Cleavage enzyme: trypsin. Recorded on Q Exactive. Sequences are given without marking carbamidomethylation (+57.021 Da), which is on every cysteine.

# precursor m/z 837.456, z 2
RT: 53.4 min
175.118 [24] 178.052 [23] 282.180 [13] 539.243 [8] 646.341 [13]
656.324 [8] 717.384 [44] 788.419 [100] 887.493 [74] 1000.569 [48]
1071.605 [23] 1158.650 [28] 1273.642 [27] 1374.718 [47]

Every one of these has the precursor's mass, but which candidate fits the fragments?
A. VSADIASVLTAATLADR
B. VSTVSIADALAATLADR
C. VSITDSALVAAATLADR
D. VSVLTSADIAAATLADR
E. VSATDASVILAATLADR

Choice C, VSITDSALVAAATLADR.

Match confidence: confident
Peaks accounted for:
mz,ion
788.42,y8
887.49,y9
1000.57,y10
1374.72,y14
717.38,y7
1158.65,y12
1273.64,y13
175.12,y1
1071.61,y11
646.34,y6
282.18,b3-H2O
656.32,b7-H2O